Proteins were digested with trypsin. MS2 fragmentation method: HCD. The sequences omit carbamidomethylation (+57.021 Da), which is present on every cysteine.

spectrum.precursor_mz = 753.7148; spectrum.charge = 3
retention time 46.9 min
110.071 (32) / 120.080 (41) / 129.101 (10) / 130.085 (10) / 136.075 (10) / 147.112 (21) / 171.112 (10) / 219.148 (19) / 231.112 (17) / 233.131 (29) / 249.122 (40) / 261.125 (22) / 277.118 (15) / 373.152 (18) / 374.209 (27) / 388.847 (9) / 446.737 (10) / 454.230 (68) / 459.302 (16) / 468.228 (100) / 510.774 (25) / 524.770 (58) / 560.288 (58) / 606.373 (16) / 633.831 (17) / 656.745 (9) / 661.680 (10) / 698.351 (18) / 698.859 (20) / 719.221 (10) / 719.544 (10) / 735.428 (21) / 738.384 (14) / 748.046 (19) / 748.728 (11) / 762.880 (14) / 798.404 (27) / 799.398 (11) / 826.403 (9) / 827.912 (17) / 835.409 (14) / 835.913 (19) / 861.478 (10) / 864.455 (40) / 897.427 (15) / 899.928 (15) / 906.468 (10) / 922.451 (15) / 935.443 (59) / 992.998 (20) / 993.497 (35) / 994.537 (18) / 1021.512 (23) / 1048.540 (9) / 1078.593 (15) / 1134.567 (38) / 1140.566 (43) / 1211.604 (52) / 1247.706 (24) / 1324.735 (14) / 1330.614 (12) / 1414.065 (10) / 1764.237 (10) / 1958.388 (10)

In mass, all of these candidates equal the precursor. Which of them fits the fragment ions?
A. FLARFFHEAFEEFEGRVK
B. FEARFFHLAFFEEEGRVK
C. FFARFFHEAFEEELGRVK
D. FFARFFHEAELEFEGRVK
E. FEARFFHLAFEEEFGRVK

Answer E: FEARFFHLAFEEEFGRVK. Count of matched b and y ions: 13 for A, 13 for B, 2 for C, 6 for D and 18 for E.

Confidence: 99%
Annotation: [(468.228, "b7^2+"), (935.443, "b7"), (560.288, "b9^2+"), (524.770, "b8^2+"), (1211.604, "y10"), (1140.566, "y9"), (120.080, "imm F"), (249.122, "a2"), (864.455, "y7"), (993.497, "y8"), (110.071, "imm H"), (798.404, "b6"), (735.428, "y6"), (147.112, "y1"), (748.046, "prec-17^3+"), (698.351, "b11^2+"), (633.831, "b10^2+"), (459.302, "y4"), (606.373, "y5"), (277.118, "b2"), (762.880, "b12^2+"), (130.085, "y1-17"), (661.680, "y16^3+"), (129.101, "y1-18"), (1048.540, "b8")]